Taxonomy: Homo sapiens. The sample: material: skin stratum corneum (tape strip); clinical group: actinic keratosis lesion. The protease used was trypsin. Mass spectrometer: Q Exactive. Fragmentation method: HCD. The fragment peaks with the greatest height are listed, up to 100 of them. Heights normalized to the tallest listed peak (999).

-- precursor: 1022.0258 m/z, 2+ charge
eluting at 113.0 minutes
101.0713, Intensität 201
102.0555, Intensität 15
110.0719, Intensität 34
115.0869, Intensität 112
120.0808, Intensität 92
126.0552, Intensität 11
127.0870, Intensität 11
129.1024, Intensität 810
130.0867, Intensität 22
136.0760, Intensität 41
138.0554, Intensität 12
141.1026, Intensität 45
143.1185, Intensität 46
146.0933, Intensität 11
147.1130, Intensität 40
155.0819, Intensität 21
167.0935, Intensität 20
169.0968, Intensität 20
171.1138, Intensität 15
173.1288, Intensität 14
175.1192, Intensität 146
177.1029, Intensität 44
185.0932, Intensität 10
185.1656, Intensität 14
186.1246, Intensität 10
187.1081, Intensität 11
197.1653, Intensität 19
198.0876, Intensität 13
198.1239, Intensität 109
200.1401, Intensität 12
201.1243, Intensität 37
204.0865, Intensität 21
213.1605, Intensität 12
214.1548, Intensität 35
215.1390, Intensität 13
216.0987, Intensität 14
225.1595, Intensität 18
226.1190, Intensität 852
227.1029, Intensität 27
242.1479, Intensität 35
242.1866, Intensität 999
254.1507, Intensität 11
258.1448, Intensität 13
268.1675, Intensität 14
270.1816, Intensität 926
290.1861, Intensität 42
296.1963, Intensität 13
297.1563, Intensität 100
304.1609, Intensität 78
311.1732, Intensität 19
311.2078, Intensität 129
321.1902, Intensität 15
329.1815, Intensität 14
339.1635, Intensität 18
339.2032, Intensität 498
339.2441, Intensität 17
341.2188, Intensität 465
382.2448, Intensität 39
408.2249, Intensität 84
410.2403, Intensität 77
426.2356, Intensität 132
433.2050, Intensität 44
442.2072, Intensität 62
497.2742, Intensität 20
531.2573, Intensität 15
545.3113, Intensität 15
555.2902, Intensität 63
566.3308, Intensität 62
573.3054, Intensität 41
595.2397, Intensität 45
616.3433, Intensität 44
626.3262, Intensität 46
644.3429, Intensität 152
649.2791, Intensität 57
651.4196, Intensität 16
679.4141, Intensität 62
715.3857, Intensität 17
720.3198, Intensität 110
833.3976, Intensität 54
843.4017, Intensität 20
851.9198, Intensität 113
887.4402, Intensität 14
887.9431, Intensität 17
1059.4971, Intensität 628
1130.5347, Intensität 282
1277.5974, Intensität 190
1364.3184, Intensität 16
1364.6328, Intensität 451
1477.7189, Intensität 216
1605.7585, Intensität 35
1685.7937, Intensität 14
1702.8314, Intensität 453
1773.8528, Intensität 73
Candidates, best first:
1. [Carbamidomethyl]-VLAPQISFAPEIASEEER	75%
Precursor neutral mass: 2042.037 Da
Annotation:
175.1192	y1
304.1609	y2
433.2050	y3
649.2791	y5
720.3198	y6
833.3976	y7
1059.4971	y9
1130.5347	y10
1277.5974	y11
1364.6328	y12
1477.7189	y13
1702.8314	y15
851.9198	y15++
1773.8528	y16
887.4402	y16++
270.1816	b2
341.2188	b3
566.3308	b5
679.4141	b6
1685.7937	y15-NH3
843.4017	y15-NH3++
129.1024	a1
242.1866	a2
651.4196	a6
141.1026	internal AP-CO
169.0968	internal AP
173.1288	internal IS-CO
198.1239	internal PQ-CO
201.1243	internal IS
214.1548	internal QI-CO
226.1190	internal PQ
227.1029	internal PE
242.1479	internal QI
297.1563	internal APQ
311.1732	internal QIS-H2O
329.1815	internal QIS
339.2032	internal PQI
410.2403	internal LAPQ
426.2356	internal PQIS
573.3054	internal PQISF
644.3429	internal PQISFA
101.0713	Imm-Q
102.0555	Imm-E
120.0808	Imm-F
887.9431	y16++ iso1